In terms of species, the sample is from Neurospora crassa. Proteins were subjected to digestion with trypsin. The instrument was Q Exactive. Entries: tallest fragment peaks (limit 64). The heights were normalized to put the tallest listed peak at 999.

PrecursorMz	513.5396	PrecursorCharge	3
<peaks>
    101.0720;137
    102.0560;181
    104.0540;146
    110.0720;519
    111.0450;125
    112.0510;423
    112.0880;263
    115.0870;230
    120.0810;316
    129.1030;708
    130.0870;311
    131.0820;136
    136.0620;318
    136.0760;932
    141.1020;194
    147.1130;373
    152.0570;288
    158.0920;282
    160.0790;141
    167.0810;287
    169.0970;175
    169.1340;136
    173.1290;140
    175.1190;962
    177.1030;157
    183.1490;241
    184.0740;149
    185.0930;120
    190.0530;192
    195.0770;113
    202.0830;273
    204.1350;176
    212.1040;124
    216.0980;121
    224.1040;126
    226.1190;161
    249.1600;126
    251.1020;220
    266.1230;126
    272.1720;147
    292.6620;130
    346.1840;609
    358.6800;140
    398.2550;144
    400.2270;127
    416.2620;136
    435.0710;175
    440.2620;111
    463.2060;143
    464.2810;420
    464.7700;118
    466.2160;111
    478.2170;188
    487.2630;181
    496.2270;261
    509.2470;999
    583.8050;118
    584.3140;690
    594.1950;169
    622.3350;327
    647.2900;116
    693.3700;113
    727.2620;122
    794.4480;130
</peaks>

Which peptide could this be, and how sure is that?
SQT[Phospho]QS[Phospho]PGALYGNR
ID confidence: very likely, 85%
Alternatives: S[Phospho]QTQS[Phospho]PGALYGNR [long shot, 15%]
The fragments leave the site open.

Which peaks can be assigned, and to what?
ion	m/z
imm. Q	101.0720
imm. R-NH3	112.0880
imm. Y	136.0760
y1-NH3+	158.0920
y1+	175.1190
b2+	216.0980
internal-PGA	226.1190
y3+	346.1840
y4+	509.2470
b5-H3PO4+	594.1950
y5+	622.3350
y6+	693.3700

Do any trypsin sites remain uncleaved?
No site was missed.

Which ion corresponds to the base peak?
The ion y4+ accounts for m/z 509.2470: the last 4 residues (YGNR), charge 1+.